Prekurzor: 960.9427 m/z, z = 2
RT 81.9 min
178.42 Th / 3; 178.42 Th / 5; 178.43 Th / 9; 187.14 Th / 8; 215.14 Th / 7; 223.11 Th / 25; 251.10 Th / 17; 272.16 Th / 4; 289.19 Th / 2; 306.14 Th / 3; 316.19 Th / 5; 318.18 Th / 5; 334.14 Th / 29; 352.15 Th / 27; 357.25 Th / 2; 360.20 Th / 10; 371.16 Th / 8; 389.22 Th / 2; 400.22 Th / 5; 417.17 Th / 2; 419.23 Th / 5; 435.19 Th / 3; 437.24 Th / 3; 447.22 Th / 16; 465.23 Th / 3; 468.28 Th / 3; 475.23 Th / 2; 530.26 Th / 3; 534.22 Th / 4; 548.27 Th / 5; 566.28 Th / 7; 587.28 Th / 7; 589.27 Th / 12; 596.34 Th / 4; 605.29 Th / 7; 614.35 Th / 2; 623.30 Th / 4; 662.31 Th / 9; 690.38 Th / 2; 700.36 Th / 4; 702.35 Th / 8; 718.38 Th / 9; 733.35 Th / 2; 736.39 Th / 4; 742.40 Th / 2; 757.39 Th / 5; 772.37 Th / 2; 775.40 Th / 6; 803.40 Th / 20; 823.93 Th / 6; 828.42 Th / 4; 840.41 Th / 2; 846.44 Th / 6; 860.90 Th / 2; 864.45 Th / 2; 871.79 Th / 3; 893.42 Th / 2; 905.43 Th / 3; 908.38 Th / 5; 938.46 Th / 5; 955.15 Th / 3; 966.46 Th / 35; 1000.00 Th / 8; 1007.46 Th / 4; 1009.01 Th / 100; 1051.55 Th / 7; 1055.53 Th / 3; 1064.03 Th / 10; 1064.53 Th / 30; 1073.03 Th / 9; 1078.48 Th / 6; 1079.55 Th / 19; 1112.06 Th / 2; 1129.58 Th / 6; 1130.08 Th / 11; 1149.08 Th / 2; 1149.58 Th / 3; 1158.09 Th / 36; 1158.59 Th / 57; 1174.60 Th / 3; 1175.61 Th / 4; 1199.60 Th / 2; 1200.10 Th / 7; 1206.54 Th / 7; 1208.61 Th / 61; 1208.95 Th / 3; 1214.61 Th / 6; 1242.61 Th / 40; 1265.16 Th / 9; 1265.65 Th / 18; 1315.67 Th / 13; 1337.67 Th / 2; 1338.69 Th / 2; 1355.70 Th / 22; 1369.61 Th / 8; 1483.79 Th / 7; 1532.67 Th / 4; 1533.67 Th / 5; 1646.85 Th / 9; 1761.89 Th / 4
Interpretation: GFLAYYQAVDLDECASR
How sure: low, 50%
Peak labels:
- b3, 318.18
- b4, 389.22
- y8, 908.38
- y9, 1007.46
- y10, 1078.48
- y11, 1206.54
- y12, 1369.61
- y13, 1532.67
- y13 M+1, 1533.67

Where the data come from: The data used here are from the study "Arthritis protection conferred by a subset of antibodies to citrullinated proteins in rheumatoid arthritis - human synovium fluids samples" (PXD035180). This one is from Homo sapiens. Sample conditions: material: synovial fluid, immunoprecipitated; clinical group: rheumatoid arthritis. The digestion used trypsin. Instrument and fragmentation method: Orbitrap Fusion Lumos, HCD.